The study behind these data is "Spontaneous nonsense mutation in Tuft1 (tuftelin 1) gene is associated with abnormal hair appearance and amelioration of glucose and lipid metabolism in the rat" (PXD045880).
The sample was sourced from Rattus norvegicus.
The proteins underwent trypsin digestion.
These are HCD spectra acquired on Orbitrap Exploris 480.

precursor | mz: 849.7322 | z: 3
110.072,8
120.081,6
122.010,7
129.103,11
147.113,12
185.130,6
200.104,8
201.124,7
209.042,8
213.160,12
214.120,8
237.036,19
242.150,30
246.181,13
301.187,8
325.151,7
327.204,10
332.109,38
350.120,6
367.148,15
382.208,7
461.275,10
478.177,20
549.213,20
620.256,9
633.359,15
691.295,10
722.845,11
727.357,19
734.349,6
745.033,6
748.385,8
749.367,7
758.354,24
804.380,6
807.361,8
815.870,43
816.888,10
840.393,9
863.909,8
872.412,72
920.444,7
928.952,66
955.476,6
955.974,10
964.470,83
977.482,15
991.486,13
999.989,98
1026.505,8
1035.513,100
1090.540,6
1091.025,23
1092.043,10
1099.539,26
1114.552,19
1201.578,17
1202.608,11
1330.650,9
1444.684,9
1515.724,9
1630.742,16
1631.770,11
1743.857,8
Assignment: C(mmts)SLQAAAILDANESHQTDTASQVK
How sure: 99%
Could also be: none
Modifications: methylthio (MMTS) blocking on C1 | Formula: C103H171N31O40S2 | Share of listed intensity explained: 86% | Bond coverage: 18 of 23 | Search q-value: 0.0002 | Stretches of unproven order: C1-S2, N12-E13, Q16-T17, T19-A20, S21-Q22
Identified fragments: 110.072: immonium H; 122.010: a1; 129.103: y1-H2O; 147.113: y1; 185.130: int(AI); 200.104: int(QA); 201.124: int(SL); 209.042: a2; 214.120: int(AAA); 237.036: b2; 242.150: int(LQ); 246.181: y2; 327.204: int(AAAI); 332.109: b3-H2O; 350.120: b3; 461.275: y4; 478.177: b4; 549.213: b5; 620.256: b6; 633.359: y6; 691.295: b7; 722.845: y13^2+; 748.385: y7; 758.354: y14^2+; 804.380: b8; 807.361: y15-NH3^2+; 815.870: y15^2+; 863.909: y16-NH3^2+; 872.412: y16^2+; 920.444: y17-NH3^2+; 928.952: y17^2+; 955.476: y18-H2O^2+; 955.974: y18-NH3^2+; 964.470: y18^2+; 977.482: y9; 991.486: y19-NH3^2+; 999.989: y19^2+; 1026.505: y20-H2O^2+; 1035.513: y20^2+; 1090.540: y21-H2O^2+; 1091.025: y21-NH3^2+; 1099.539: y21^2+; 1114.552: y10; 1201.578: y11; 1444.684: y13; 1515.724: y14; 1630.742: y15